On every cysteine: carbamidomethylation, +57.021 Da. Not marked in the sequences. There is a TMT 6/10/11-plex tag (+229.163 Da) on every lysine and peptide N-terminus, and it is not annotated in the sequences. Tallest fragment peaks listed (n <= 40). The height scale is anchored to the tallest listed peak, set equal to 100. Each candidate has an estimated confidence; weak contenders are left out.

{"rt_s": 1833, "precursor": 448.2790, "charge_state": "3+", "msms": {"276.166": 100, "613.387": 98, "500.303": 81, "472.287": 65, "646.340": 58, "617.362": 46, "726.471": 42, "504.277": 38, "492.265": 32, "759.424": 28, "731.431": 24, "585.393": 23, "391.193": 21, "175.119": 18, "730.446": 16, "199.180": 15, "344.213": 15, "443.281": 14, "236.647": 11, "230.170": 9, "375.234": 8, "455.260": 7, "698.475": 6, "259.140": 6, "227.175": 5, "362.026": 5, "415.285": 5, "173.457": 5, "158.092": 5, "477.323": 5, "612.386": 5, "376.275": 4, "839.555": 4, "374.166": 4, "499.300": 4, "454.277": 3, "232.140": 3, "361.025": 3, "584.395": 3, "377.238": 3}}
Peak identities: 276.166 (y2) | 613.387 (b4) | 500.303 (b3) | 617.362 (y5) | 726.471 (b5) | 504.277 (y4) | 585.393 (a4) | 391.193 (y3) | 175.119 (y1) | 730.446 (y6) | 199.180 (internal-LL-CO) | 344.213 (b1) | 443.281 (b2) | 230.170 (whole tag) | 698.475 (a5) | 259.140 (y2-NH3) | 227.175 (internal-LL) | 415.285 (a2) | 158.092 (y1-NH3) | 839.555 (b6) | 374.166 (y3-NH3)
Proposed sequence: NVGLLLIDTR 0.99
Molecular formula: C57[13C]4H108N15[15N]O17
Monoisotopic mass: 1341.8183 Da
Cleavages seen: 9 of 9
Protein match: Dynein axonemal heavy chain 6 (DNAH6, Q9C0G6)
Protein positions: 668-677

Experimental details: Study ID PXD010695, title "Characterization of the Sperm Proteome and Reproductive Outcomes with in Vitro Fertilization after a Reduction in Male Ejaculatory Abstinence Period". The sample was taken from Homo sapiens. The digesting enzyme was trypsin. Instrument: Orbitrap Fusion (fragmentation by HCD).